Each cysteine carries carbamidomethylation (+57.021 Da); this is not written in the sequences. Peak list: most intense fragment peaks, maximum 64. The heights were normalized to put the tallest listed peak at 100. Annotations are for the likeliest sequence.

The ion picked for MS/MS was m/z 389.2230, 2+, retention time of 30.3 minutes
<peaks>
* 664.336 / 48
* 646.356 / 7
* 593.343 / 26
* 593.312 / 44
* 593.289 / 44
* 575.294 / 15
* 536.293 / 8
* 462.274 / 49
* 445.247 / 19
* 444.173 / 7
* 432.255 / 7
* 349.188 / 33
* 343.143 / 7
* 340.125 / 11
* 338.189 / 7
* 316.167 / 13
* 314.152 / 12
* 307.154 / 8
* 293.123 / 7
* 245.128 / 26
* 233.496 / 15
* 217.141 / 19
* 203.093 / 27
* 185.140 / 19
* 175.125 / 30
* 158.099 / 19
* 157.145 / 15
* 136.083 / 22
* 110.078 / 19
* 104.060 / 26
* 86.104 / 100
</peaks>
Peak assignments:
349.19 → y(3)
462.27 → y(4)
593.31 → y(5)
664.34 → y(6)
316.17 → b(3)
245.13 → y(2)-NH3
445.25 → y(4)-NH3
575.29 → y(5)-H2O
Best candidate: IAMISSR (0.90)
Mods: none
Mass error: +12.8 ppm
Matched intensity: 35%
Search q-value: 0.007
Residues whose order the peaks leave open: S5-R7

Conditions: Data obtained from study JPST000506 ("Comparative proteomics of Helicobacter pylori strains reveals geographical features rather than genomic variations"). Digest: trypsin.